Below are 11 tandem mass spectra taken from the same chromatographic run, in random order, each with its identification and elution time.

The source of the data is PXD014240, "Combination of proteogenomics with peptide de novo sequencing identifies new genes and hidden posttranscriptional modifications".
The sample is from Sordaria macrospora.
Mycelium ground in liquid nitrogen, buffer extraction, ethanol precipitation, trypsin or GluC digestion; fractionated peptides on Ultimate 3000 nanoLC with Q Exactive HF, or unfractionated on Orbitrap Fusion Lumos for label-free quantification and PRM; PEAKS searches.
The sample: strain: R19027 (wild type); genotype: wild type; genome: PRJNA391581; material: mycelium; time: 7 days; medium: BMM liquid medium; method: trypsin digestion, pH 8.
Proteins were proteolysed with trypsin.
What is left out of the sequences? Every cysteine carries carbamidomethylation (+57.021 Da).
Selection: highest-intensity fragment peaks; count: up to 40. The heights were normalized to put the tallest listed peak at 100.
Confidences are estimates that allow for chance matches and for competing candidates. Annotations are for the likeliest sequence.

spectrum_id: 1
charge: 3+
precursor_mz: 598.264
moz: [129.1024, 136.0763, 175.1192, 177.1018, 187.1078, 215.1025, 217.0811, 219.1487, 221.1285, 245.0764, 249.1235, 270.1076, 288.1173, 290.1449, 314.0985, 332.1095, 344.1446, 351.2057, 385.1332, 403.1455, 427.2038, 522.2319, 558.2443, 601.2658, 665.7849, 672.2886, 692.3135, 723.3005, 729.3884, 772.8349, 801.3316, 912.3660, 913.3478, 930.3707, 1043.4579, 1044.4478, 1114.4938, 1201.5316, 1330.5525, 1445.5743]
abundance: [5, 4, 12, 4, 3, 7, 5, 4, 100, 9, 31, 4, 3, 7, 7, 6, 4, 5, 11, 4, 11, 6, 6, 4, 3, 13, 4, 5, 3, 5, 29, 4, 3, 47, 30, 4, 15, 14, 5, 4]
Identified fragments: 175.1192 y1 +R | 290.1449 y2 +D | 427.2038 y3 +H | 558.2443 y4 +M | 672.2886 y5 +N | 801.3316 y6 +E | 930.3707 y7 +E | 1043.4579 y8 +L | 522.2319 y8 2+ | 1114.4938 y9 +A | 1201.5316 y10 +S | 601.2658 y10 2+ | 1330.5525 y11 +E | 665.7849 y11 2+ | 723.3005 y12 2+ +D | 772.8349 y13 2+ +V | 249.1235 b2 +TF | 912.3660 y7-H2O | 913.3478 y7-NH3 | 221.1285 a2 | 187.1078 int VD-CO | 215.1025 int VD | 217.0811 int ES | 245.0764 int DE | 270.1076 int ESA-H2O | 288.1173 int ESA | 314.0985 int DES-H2O | 332.1095 int DES | 344.1446 int VDE | 403.1455 int DESA
Interpretation: TFVDESALEENMHDR
Estimated probability: 99%
RT: 43.4 min

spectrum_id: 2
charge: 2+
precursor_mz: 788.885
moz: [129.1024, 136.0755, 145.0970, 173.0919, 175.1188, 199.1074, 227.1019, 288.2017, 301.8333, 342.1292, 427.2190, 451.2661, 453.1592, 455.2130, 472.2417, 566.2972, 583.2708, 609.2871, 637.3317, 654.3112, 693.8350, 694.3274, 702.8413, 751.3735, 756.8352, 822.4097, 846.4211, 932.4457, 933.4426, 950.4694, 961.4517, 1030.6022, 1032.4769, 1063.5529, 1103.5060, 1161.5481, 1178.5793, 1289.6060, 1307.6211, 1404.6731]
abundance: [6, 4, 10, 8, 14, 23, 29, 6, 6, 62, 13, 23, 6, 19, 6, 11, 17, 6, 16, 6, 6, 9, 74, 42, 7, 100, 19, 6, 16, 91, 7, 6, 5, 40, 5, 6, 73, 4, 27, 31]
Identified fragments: 175.1188 y1 +R | 288.2017 y2 +I | 451.2661 y3 +Y | 566.2972 y4 +D | 637.3317 y5 +A | 751.3735 y6 +N | 822.4097 y7 +A | 950.4694 y8 +Q | 1063.5529 y9 +L | 1178.5793 y10 +D | 1307.6211 y11 +E | 654.3112 y11 2+ | 1404.6731 y12 +P | 702.8413 y12 2+ | 173.0919 b2 +AT | 933.4426 y8-NH3 | 1161.5481 y10-NH3 | 1289.6060 y11-H2O | 693.8350 y12-H2O 2+ | 694.3274 y12-NH3 2+ | 609.2871 b6-H2O | 145.0970 a2 | 199.1074 int TP | 227.1019 int PE | 342.1292 int PED | 455.2130 int PEDL | 583.2708 int PEDLQ | 136.0755 Imm-Y
Interpretation: ATPEDLQANADYIR
Estimated probability: 99%
RT: 43.0 min

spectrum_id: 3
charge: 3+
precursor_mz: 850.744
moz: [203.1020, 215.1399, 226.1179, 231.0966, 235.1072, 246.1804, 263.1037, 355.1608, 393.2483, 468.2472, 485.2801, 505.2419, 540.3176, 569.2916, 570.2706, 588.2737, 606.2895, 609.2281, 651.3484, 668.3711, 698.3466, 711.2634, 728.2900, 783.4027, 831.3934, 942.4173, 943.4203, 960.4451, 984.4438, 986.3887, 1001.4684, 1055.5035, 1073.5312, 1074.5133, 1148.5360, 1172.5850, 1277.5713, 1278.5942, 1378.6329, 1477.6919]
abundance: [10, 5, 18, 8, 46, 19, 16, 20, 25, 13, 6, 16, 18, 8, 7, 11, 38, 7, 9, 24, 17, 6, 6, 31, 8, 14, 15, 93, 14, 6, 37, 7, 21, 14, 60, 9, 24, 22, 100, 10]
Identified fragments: 246.1804 y2 +VK | 393.2483 y3 +F | 540.3176 y4 +F | 668.3711 y5 +Q | 783.4027 y6 +D | 1001.4684 y7 +W[Dioxidation] | 1148.5360 y8 +F | 1277.5713 y9 +E | 1378.6329 y10 +T | 1477.6919 y11 +V | 263.1037 b2 +DF | 505.2419 b4 +NK | 606.2895 b5 +T | 831.3934 b7 +PQ | 960.4451 b8 +E | 1073.5312 b9 +L | 1172.5850 b10 +V | 651.3484 y5-NH3 | 984.4438 y7-NH3 | 588.2737 b5-H2O | 942.4173 b8-H2O | 943.4203 b8-NH3 | 1055.5035 b9-H2O | 235.1072 a2 | 203.1020 int TE-CO | 226.1179 int PQ | 231.0966 int TE | 355.1608 int PQE | 468.2472 int PQEL | 609.2281 int FW[Dioxidation]DQ
Interpretation: DFNKTPQELVTEFW[Dioxidation]DQFFVK
Estimated probability: 90%
RT: 112.3 min

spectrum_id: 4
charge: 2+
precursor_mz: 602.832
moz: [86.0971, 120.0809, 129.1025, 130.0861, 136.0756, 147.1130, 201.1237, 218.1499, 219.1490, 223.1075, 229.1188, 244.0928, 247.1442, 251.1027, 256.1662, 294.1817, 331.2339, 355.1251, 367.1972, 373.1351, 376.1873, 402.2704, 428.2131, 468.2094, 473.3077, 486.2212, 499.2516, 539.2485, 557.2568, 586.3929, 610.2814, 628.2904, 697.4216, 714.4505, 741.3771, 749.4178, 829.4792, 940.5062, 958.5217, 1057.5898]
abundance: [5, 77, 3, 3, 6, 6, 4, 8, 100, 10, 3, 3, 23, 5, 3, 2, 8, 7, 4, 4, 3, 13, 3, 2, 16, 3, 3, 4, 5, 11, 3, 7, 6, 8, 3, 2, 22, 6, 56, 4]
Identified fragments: 147.1130 y1 +K | 218.1499 y2 +A | 331.2339 y3 +L | 402.2704 y4 +A | 473.3077 y5 +A | 586.3929 y6 +L | 714.4505 y7 +Q | 829.4792 y8 +N[Deamidated] | 958.5217 y9 +E | 1057.5898 y10 +V | 247.1442 b2 +FV | 376.1873 b3 +E | 129.1025 y1-H2O | 130.0861 y1-NH3 | 201.1237 y2-NH3 | 697.4216 y7-NH3 | 940.5062 y9-H2O | 219.1490 a2 | 229.1188 int VE | 244.0928 int N[Deamidated]Q | 256.1662 int LAA | 355.1251 int EN[Deamidated]Q-H2O | 373.1351 int EN[Deamidated]Q | 428.2131 int N[Deamidated]QLA | 486.2212 int EN[Deamidated]QL | 86.0971 Imm-L/I | 120.0809 Imm-F
Interpretation: FVEN[Deamidated]QLAALAK
Estimated probability: 99%
RT: 55.9 min

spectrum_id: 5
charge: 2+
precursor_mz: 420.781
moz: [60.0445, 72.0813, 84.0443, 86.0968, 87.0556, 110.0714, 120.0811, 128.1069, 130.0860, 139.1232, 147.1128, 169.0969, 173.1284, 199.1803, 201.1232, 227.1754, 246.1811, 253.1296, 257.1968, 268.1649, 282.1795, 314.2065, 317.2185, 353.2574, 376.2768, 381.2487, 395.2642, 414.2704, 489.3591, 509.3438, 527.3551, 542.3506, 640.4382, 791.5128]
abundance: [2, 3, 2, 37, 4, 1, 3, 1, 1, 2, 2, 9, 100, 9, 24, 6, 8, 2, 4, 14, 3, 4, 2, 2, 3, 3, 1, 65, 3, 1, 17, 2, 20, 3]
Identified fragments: 147.1128 y1 +K | 246.1811 y2 +V | 317.2185 y3 +A | 414.2704 y4 +P | 527.3551 y5 +I | 640.4382 y6 +I | 201.1232 b2 +SL | 314.2065 b3 +I | 130.0860 y1-NH3 | 60.0445 a1 | 173.1284 a2 | 169.0969 int PA | 199.1803 int LI-CO | 227.1754 int LI | 268.1649 int PAV | 282.1795 int IPA | 381.2487 int IPAV | 395.2642 int IIPA | 72.0813 Imm-V | 86.0968 Imm-L/I
Interpretation: SLIIPAVK
Estimated probability: 99%
RT: 46.3 min

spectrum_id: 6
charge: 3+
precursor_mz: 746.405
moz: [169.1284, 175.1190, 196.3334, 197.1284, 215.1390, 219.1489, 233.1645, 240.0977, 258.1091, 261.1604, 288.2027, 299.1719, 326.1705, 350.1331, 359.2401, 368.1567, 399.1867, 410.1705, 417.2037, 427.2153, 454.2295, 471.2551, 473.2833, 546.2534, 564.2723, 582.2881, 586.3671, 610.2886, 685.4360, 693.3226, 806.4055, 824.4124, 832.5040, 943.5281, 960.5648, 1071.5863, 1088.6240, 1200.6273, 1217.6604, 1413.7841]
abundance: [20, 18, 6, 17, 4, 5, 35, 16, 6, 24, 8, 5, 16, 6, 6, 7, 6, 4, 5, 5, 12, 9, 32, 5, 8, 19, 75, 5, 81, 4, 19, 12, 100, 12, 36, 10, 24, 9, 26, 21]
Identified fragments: 175.1190 y1 +R | 288.2027 y2 +I | 359.2401 y3 +A | 473.2833 y4 +N | 586.3671 y5 +I | 685.4360 y6 +V | 832.5040 y7 +F | 960.5648 y8 +Q | 1088.6240 y9 +Q | 1217.6604 y10 +E | 1413.7841 y12 +PV | 261.1604 b2 +LF | 610.2886 b5 +FN[Deamidated]S | 824.4124 b7 +LT | 943.5281 y8-NH3 | 1071.5863 y9-NH3 | 1200.6273 y10-NH3 | 806.4055 b7-H2O | 233.1645 a2 | 582.2881 a5 | 197.1284 int PV | 215.1390 int LT | 240.0977 int EQ-H2O | 258.1091 int EQ | 299.1719 int INA | 326.1705 int PVE | 350.1331 int FN[Deamidated]S | 410.1705 int FFN[Deamidated] | 427.2153 int TPVE | 454.2295 int PVEQ
Interpretation: LFFN[Deamidated]SLTPVEQQFVINAIR
Estimated probability: 95%
RT: 109.3 min

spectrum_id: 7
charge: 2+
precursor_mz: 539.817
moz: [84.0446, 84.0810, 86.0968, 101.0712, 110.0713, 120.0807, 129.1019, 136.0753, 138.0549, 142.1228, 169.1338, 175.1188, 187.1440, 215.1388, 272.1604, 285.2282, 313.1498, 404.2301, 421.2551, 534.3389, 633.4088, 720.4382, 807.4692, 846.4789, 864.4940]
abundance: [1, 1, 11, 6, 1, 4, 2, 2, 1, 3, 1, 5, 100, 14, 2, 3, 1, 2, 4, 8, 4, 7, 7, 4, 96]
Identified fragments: 175.1188 y1 +R | 421.2551 y3 +FV | 534.3389 y4 +I | 633.4088 y5 +V | 720.4382 y6 +S | 807.4692 y7 +S | 864.4940 y8 +G | 215.1388 b2 +TI | 272.1604 b3 +G | 404.2301 y3-NH3 | 846.4789 y8-H2O | 187.1440 a2 | 86.0968 Imm-L/I | 120.0807 Imm-F
Interpretation: TIGSSVIFVR
Estimated probability: 99%
RT: 50.0 min

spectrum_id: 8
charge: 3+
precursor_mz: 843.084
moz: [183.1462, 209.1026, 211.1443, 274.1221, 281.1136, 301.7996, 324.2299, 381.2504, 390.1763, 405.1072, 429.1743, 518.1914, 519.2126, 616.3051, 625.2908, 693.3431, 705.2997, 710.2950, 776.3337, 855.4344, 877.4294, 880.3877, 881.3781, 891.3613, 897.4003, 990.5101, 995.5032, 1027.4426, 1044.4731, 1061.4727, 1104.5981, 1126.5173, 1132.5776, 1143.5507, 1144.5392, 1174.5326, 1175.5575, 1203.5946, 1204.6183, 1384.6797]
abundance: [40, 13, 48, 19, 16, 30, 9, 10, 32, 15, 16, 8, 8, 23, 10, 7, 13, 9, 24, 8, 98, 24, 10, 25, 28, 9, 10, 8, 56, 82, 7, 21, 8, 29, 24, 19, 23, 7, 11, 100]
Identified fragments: 390.1763 y3 +HAY | 519.2126 y4 +E | 705.2997 y5 +W | 776.3337 y6 +A | 891.3613 y7 +D | 1061.4727 y9 +GI | 1174.5326 y10 +L | 1384.6797 y12 +PL | 429.1743 b4 | 625.2908 b6 +PV | 897.4003 b9 +TGN | 1044.4731 b10 +F | 1143.5507 b11 +V | 880.3877 b9-NH3 | 1027.4426 b10-NH3 | 1126.5173 b11-NH3 | 209.1026 int HA | 211.1443 int PL | 324.2299 int PLL | 381.2504 int PLLG | 616.3051 int PVTGNF
Interpretation: ANQDPVTGNFVPLLGIDAWEHAY
Estimated probability: 99%
RT: 105.3 min

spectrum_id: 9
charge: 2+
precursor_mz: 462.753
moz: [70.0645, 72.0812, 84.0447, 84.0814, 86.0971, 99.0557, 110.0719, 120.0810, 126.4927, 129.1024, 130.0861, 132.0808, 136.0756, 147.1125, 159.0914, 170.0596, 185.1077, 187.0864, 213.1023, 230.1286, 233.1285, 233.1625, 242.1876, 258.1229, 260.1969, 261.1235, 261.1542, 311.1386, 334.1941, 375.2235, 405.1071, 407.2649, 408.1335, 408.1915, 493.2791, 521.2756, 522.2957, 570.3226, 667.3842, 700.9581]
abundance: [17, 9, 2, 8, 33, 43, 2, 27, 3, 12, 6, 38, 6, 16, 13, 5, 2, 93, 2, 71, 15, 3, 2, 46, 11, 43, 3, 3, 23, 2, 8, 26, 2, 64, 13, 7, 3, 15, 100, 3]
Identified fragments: 147.1125 y1 +K | 260.1969 y2 +L | 407.2649 y3 +F | 570.3226 y4 +Y | 667.3842 y5 +P | 334.1941 y5 2+ | 258.1229 b2 +AW | 129.1024 y1-H2O | 130.0861 y1-NH3 | 242.1876 y2-H2O | 230.1286 a2 | 233.1285 int PY-CO | 261.1235 int PY | 311.1386 int YF | 408.1915 int PYF | 521.2756 int PYFL | 70.0645 Imm-P | 84.0814 Imm-K-NH3 | 86.0971 Imm-L/I | 120.0810 Imm-F | 136.0756 Imm-Y | 159.0914 Imm-W
Interpretation: AWPYFLK
Estimated probability: 99%
RT: 61.3 min

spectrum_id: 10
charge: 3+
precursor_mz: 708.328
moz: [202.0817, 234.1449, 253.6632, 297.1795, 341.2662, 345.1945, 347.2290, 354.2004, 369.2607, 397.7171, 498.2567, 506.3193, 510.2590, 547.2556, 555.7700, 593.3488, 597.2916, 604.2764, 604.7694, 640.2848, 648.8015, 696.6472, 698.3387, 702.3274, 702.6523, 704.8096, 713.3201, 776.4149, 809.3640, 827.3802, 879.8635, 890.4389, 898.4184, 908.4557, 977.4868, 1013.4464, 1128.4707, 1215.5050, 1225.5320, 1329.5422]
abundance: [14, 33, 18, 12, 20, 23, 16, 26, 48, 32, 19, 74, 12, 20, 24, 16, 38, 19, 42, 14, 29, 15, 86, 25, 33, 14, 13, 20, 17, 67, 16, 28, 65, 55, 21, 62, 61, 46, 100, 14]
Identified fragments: 234.1449 y2 +SK | 347.2290 y3 +I | 510.2590 y4 +M[Dioxidation] | 597.2916 y5 +S | 698.3387 y6 +T | 827.3802 y7 +E | 898.4184 y8 +A | 1013.4464 y9 +D | 1128.4707 y10 +D | 1215.5050 y11 +S | 1329.5422 y12 +N | 369.2607 b3 +RLV | 506.3193 b4 +H | 253.6632 b4 2+ | 593.3488 b5 +S | 297.1795 b5 2+ | 354.2004 b6 2+ +N | 397.7171 b7 2+ +S | 498.2567 b9 2+ +NS | 555.7700 b10 2+ +D | 648.8015 b12 2+ +DA | 713.3201 b13 2+ +E | 809.3640 y7-H2O | 345.1945 b6-H2O 2+ | 776.4149 b7-H2O | 977.4868 b9-H2O | 547.2556 b10-NH3 2+ | 604.2764 b11-H2O 2+ | 604.7694 b11-NH3 2+ | 640.2848 b12-NH3 2+ | 704.8096 b13-NH3 2+ | 879.8635 b16-H2O 2+ | 341.2662 a3 | 702.3274 precursor-H2O 3+ | 702.6523 precursor-NH3 3+ | 202.0817 int SN
Interpretation: RLVHSNSNSDDAETSM[Dioxidation]ISK
Estimated probability: 90%
RT: 7.0 min

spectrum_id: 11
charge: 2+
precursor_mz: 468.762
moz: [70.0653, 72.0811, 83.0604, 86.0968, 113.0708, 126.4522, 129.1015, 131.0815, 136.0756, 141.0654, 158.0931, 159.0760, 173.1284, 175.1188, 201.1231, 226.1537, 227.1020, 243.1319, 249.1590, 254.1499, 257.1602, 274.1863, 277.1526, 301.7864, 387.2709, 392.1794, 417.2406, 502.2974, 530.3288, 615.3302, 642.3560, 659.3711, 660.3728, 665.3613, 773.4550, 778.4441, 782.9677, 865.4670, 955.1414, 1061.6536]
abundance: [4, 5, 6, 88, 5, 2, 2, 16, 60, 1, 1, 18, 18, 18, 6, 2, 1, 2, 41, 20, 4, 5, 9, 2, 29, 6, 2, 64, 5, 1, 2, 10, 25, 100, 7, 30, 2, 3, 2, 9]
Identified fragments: 175.1188 y1 +R | 274.1863 y2 +V | 387.2709 y3 +I | 502.2974 y4 +D | 665.3613 y5 +Y | 778.4441 y6 +L | 159.0760 b2 +AS | 158.0931 y1-NH3 | 257.1602 y2-NH3 | 141.0654 b2-H2O | 254.1499 b3-H2O | 131.0815 a2 | 173.1284 int SL-CO | 201.1231 int SL | 249.1590 int LY-CO | 277.1526 int LY | 392.1794 int LYD | 72.0811 Imm-V | 86.0968 Imm-L/I | 136.0756 Imm-Y
Interpretation: ASLYDIVR
Estimated probability: 99%
RT: 47.9 min